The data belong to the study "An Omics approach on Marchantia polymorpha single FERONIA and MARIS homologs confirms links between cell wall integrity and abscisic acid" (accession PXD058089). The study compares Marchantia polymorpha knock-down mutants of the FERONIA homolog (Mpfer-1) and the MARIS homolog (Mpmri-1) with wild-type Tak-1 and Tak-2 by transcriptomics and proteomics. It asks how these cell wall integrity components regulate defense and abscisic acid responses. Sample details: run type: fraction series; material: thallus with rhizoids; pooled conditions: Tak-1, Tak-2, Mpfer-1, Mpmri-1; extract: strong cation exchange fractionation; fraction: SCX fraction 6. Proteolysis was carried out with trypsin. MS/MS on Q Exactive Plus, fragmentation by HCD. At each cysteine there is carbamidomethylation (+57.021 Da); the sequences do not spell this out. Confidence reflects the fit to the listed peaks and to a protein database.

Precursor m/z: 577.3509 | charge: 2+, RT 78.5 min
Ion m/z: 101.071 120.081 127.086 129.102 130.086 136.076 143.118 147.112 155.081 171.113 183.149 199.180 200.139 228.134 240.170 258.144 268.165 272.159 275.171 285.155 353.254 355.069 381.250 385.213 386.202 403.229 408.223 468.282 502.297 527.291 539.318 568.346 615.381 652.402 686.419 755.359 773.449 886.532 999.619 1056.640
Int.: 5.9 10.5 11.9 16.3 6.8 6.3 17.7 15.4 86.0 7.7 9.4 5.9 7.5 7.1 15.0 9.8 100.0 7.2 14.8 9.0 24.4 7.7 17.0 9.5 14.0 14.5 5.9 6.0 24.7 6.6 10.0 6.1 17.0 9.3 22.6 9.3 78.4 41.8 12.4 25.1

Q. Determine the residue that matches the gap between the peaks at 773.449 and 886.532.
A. Observed 113.083, residue mass 113.084, matched to leucine or isoleucine (L/I).

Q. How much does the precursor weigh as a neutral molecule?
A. In daltons, 1152.687, from (m/z − 1.00728) × 2.

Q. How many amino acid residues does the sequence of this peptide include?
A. Peptide length = 11 residues.

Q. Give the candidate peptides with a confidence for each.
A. PGLLSAIVQQK, probability 0.99

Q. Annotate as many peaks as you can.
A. 101.071 is Imm-Q | 127.086 is a(2) | 129.102 is y(1)-H2O | 130.086 is y(1)-NH3 | 143.118 is internal GL-CO | 147.112 is y(1) | 155.081 is b(2) | 171.113 is internal GL | 200.139 is internal VQ-CO | 228.134 is internal VQ | 240.170 is a(3) | 258.144 is y(2)-NH3 | 268.165 is b(3) | 272.159 is internal LSA | 275.171 is y(2) | 353.254 is a(4) | 381.250 is b(4) | 386.202 is y(3)-NH3 | 403.229 is y(3) | 468.282 is b(5) | 502.297 is y(4) | 539.318 is b(6) | 568.346 is precursor-H2O²⁺ | 615.381 is y(5) | 652.402 is b(7) | 686.419 is y(6) | 773.449 is y(7) | 886.532 is y(8) | 999.619 is y(9) | 1056.640 is y(10)

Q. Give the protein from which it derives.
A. ATP synthase subunit alpha, mitochondrial (ATPA, P26854), residues 476 to 486.

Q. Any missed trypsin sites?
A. Zero.